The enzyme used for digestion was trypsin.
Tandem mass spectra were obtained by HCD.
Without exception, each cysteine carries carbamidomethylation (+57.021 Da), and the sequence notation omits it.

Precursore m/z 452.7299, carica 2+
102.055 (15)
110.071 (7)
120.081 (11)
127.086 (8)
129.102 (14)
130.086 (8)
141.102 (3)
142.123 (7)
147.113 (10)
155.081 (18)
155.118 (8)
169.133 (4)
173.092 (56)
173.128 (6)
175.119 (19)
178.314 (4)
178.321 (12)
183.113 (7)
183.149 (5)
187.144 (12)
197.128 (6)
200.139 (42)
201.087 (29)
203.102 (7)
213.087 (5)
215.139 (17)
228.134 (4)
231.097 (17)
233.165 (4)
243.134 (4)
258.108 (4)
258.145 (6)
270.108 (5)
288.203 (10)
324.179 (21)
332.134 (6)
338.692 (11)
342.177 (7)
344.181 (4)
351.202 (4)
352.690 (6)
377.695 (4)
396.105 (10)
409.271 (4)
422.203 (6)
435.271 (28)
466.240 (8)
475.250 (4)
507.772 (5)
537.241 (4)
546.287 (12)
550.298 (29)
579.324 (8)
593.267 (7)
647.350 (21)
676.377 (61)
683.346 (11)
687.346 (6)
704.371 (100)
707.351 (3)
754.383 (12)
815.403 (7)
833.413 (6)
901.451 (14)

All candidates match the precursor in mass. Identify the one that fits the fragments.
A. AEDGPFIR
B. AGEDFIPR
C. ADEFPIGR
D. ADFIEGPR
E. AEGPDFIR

AEGPDFIR, listed as E.

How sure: 0.99
Identified fragments: 102.055 imm. E, 120.081 imm. F, 127.086 int. GP-28, 155.081 int. GP, 173.092 a2, 175.119 y1, 201.087 b2, 213.087 int. PD, 258.108 b3, 270.108 int. GPD, 288.203 y2, 324.179 y5^2, 352.690 y6^2, 435.271 y3, 550.298 y4, 647.350 y5, 687.346 y6-17, 704.371 y6, 815.403 y7-18, 833.413 y7
Likely also present: LTEIFAHAQAEK (3+), giving 147.113 y1, 215.139 b2, 344.181 b3, 475.250 y4, 546.287 y5, 683.346 y6, 754.383 y7, 901.451 y8